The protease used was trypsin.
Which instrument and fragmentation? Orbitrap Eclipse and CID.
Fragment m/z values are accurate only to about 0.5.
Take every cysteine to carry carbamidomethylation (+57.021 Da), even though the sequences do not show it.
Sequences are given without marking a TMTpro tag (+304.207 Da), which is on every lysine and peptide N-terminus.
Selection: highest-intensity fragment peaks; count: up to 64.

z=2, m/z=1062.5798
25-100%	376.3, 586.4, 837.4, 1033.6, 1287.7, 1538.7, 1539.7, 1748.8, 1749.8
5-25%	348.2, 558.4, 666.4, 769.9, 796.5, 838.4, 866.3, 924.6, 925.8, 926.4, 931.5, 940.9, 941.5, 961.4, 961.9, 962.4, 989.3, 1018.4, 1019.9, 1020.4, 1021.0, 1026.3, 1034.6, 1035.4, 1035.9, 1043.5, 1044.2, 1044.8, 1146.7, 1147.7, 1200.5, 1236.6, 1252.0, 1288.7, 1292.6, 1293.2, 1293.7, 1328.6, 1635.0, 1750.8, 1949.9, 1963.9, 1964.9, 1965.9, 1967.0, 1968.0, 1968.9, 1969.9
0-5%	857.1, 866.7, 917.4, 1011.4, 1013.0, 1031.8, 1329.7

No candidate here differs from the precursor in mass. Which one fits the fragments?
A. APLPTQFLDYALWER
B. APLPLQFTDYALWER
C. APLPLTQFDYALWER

B, namely APLPLQFTDYALWER. b and y ions matched: 9 for A, 13 for B and 11 for C.

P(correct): 99%
Labelled peaks:
y6: 837.4
y9: 1200.5
y10: 1328.6
y12: 1538.7
y12++: 769.9
y14: 1748.8
b1: 376.3
b3: 586.4
b5: 796.5
b6: 924.6
b9: 1287.7
b12: 1635.0
b14: 1949.9
y8-H2O: 1035.4
b4-NH3: 666.4
a1: 348.2
a3: 558.4
y6 isotope: 838.4
b9 isotope: 1288.7
y10 isotope: 1329.7
y12 isotope: 1539.7
y14 isotope: 1749.8